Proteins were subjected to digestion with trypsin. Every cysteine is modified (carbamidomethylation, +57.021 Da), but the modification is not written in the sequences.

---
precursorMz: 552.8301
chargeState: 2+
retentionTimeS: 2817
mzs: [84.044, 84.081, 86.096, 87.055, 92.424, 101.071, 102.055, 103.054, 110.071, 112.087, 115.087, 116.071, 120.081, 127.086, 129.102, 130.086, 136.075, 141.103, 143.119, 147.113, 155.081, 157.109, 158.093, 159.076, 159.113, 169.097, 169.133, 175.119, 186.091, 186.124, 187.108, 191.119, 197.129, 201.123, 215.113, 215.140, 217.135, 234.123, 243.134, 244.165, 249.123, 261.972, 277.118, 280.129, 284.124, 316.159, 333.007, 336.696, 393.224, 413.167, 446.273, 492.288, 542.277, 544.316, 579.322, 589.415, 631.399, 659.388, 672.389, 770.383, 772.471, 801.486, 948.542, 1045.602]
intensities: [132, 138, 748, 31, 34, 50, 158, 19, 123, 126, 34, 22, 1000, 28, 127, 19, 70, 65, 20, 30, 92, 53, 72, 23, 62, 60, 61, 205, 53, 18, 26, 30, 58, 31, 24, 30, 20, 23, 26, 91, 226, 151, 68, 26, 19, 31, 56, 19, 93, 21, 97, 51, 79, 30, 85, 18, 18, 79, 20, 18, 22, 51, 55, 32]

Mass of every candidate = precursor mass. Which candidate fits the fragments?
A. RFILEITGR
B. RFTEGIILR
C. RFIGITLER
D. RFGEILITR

Best fit: A
Matched b and y ions per candidate: 5 for A, 3 for B, 3 for C and 3 for D.

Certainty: 98%
Explained peaks: 84.04 Imm-E-H2O; 86.10 Imm-L/I; 102.06 Imm-E; 112.09 Imm-R-NH3; 120.08 Imm-F; 157.11 y1-H2O; 158.09 y1-NH3; 159.08 internal-TG; 175.12 y1; 197.13 internal-IT-H2O; 215.11 y2-NH3; 215.14 internal-IT; 243.13 internal-LE; 316.16 y3-NH3; 446.27 y4; 544.32 p-NH3^2; 659.39 b5; 772.47 b6; 801.49 y7